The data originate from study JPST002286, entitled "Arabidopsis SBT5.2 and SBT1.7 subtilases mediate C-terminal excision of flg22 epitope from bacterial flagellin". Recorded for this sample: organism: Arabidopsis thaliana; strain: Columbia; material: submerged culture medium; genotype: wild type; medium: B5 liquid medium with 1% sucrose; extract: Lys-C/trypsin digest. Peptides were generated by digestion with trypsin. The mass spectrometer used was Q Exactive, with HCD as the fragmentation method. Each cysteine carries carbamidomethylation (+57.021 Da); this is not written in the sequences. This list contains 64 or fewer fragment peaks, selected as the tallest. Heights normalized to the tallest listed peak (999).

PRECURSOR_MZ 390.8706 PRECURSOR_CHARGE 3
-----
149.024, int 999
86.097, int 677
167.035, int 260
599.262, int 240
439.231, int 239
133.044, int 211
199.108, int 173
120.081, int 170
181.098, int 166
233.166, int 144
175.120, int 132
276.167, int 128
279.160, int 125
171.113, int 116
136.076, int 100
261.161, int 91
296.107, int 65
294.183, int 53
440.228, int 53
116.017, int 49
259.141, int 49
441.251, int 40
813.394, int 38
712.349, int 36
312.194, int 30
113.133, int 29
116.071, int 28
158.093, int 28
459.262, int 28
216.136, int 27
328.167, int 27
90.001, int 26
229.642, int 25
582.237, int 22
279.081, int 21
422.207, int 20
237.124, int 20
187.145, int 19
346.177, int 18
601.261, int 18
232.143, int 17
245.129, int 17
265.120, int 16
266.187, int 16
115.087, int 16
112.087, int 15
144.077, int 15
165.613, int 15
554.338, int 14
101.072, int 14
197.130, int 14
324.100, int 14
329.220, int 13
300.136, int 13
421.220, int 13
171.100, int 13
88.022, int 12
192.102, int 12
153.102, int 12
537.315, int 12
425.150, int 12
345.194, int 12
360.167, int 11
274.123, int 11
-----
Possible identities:
1. IFPTICYTR: 0.99
Modifications: only the fixed ones; Formula: C54H83N13O14S; Mass error: -0.3 ppm; Intensity explained: 63%; Neutral mass: 1169.590 Da; Order not fixed by the main ion series: I1-F2
Matched peaks: 86.10 immonium L/I, 112.09 immonium R-17, 120.08 immonium F, 133.04 immonium C(cam), 136.08 immonium Y, 158.09 y(1)-17, 171.11 int(PT-28), 175.12 y(1), 181.10 int(PT-18), 199.11 int(PT), 233.17 a(2), 237.12 int(YT-28), 245.13 int(FP), 259.14 y(2)-17, 261.16 b(2), 265.12 int(YT), 274.12 int(IC), 276.17 y(2), 294.18 int(PTI-18), 296.11 int(CY-28), 300.14 y(4)^2, 312.19 int(PTI), 324.10 int(CY), 328.17 int(FPT-18), 346.18 int(FPT), 421.22 y(3)-18, 422.21 y(3)-17, 425.15 int(CYT), 439.23 y(3), 441.25 b(4)-18, 459.26 b(4), 554.34 b(5)-18, 582.24 y(4)-17, 599.26 y(4), 712.35 y(5), 813.39 y(6)